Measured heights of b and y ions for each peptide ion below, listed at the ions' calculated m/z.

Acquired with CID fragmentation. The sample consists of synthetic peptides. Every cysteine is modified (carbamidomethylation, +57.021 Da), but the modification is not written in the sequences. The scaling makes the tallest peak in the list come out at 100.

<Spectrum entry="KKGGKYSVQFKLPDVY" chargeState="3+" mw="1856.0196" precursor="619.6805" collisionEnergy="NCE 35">
<mzs>182.081 257.197 281.150 331.703 424.753 488.782 493.229 499.335 505.271 562.317 598.322 606.313 626.364 662.398 682.906 731.432 734.408 749.430 772.411 788.946 800.922 838.480 848.499 864.970 881.477 976.557 1009.535 1108.604 1123.626</mzs>
<intensities>4 2 4 1 9 7 10 2 3 10 4 3 2 2 12 3 6 1 2 24 49 100 5 96 11 1 5 2 2</intensities>
<ann>"y1" "b2" "y2" "b6^2+" "b8^2+" "b9^2+" "y4" "b5" "y8^2+" "b10^2+" "y10^2+" "y5" "b11^2+" "b6" "b12^2+" "b13^2+" "y6" "b7" "y13^2+" "b14^2+" "y14^2+" "b15^2+" "b8" "y15^2+" "y7" "b9" "y8" "y9" "b10"</ann>
</Spectrum>

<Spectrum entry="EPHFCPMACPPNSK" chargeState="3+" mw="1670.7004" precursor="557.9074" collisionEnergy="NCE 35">
<mzs>174.598 227.103 271.650 348.188 351.666 384.660 387.184 445.241 450.181 485.699 501.231 511.230 542.293 565.714 581.246 614.241 654.780 671.261 702.324 719.789 723.310 763.305 771.836 773.361 899.354 904.402 970.391 1130.422</mzs>
<intensities>1 1 19 1 19 4 15 6 30 54 18 8 100 13 2 2 2 6 41 2 1 4 1 53 5 2 5 2</intensities>
<ann>"y3^2+" "b2" "y5^2+" "y3" "y6^2+" "b6^2+" "y7^2+" "y4" "b7^2+" "b8^2+" "y9^2+" "b4" "y5" "b9^2+" "y10^2+" "b10^2+" "y11^2+" "b5" "y6" "b12^2+" "y12^2+" "b13^2+" "y13^2+" "y7" "b7" "y8" "b8" "b9"</ann>
</Spectrum>

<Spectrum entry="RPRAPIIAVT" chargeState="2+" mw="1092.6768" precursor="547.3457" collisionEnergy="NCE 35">
<mzs>219.134 254.161 346.222 403.255 410.262 420.769 438.282 469.295 481.299 487.817 516.339 613.392 684.429 691.436 804.520 840.530 875.557 937.583 974.626</mzs>
<intensities>3 20 9 19 4 2 91 2 4 100 71 2 1 2 2 35 8 9 2</intensities>
<ann>"y2" "b2" "b6^2+" "y4" "b3" "y8^2+" "b8^2+" "y9^2+" "b4" "b9^2+" "y5" "y6" "y7" "b6" "b7" "y8" "b8" "y9" "b9"</ann>
</Spectrum>

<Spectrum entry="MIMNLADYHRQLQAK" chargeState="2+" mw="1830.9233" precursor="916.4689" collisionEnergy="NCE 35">
<mzs>346.208 376.172 440.759 459.293 490.215 522.291 545.246 579.804 587.351 603.299 615.323 623.297 671.865 674.336 687.326 728.886 743.452 789.363 794.407 807.898 843.416 850.949 880.511 952.427 1043.574 1089.486 1158.601 1229.639 1245.587 1342.723 1373.645 1456.766 1486.729 1587.806 1614.788 1685.825</mzs>
<intensities>6 2 1 5 6 5 5 1 5 10 10 4 7 4 21 16 46 18 27 100 82 8 29 3 58 17 27 30 17 9 7 5 21 2 4 1</intensities>
<ann>"y3" "b3" "y7^2+" "y4" "b4" "y8^2+" "b9^2+" "y9^2+" "y5" "b5" "y10^2+" "b10^2+" "y11^2+" "b6" "b11^2+" "y12^2+" "y6" "b7" "y13^2+" "b13^2+" "b14^2+" "y14^2+" "y7" "b8" "y8" "b9" "y9" "y10" "b10" "y11" "b11" "y12" "b12" "y13" "b13" "b14"</ann>
</Spectrum>

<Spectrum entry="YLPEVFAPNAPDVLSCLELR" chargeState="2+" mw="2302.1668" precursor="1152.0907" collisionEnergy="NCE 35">
<mzs>602.318 690.360 742.382 749.387 777.392 777.901 820.424 890.476 900.969 989.545 1014.017 1031.520 1102.557 1104.572 1201.625 1272.662 1386.705 1413.705 1483.757 1526.789 1554.794 1701.863 1800.931</mzs>
<intensities>5 2 3 8 9 4 27 4 1 4 76 2 12 2 24 5 3 2 100 3 22 14 2</intensities>
<ann>"b5" "y5" "y13^2+" "b6" "y6" "y14^2+" "b7" "y7" "y16^2+" "y8" "y18^2+" "b9" "b10" "y9" "y10" "y11" "y12" "b13" "y13" "b14" "y14" "y15" "y16"</ann>
</Spectrum>

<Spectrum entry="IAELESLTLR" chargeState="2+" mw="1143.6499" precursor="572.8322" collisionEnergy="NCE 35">
<mzs>175.119 185.128 288.203 314.171 389.251 427.255 480.772 502.335 516.290 556.298 589.367 643.330 718.409 756.414 831.493 857.461 960.536 970.546 1031.573</mzs>
<intensities>4 20 16 39 55 27 16 24 5 32 81 9 100 15 64 6 76 3 16</intensities>
<ann>"y1" "b2" "y2" "b3" "y3" "b4" "y8^2+" "y4" "y9^2+" "b5" "y5" "b6" "y6" "b7" "y7" "b8" "y8" "b9" "y9"</ann>
</Spectrum>

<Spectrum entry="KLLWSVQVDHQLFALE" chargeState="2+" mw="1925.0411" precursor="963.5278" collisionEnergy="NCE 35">
<mzs>332.182 355.270 479.250 541.350 628.382 667.864 720.393 724.406 727.450 797.941 833.459 855.509 857.452 890.001 899.480 954.577 972.479 1069.604 1071.547 1199.605 1206.663 1298.674 1334.722 1385.706 1447.806 1571.785 1594.874 1684.869</mzs>
<intensities>1 1 2 4 1 7 2 11 6 35 37 4 5 100 2 5 1 6 3 3 5 2 4 4 7 2 2 1</intensities>
<ann>"y3" "b3" "y4" "b4" "b5" "b11^2+" "y6" "b12^2+" "b6" "b13^2+" "b14^2+" "b7" "y7" "b15^2+" "y15^2+" "b8" "y8" "b9" "y9" "y10" "b10" "y11" "b11" "y12" "b12" "y13" "b13" "y14"</ann>
</Spectrum>

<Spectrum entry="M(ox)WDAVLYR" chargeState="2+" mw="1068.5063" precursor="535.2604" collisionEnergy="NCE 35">
<mzs>175.119 334.122 338.182 449.149 451.266 520.186 550.335 619.254 621.372 732.339 736.399 895.402 922.478</mzs>
<intensities>9 28 28 20 57 21 27 17 40 11 100 7 11</intensities>
<ann>"y1" "b2" "y2" "b3" "y3" "b4" "y4" "b5" "y5" "b6" "y6" "b7" "y7"</ann>
</Spectrum>

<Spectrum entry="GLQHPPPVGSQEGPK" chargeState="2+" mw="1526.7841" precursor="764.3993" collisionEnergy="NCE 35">
<mzs>301.187 436.230 498.261 533.283 546.788 615.317 702.342 826.457 898.463 995.516 1092.568 1227.612 1229.627 1284.633</mzs>
<intensities>2 23 3 5 16 10 4 2 4 19 100 5 2 2</intensities>
<ann>"y3" "b4" "y10^2+" "b5" "y11^2+" "y12^2+" "y7" "b8" "y9" "y10" "y11" "b12" "y12" "b13"</ann>
</Spectrum>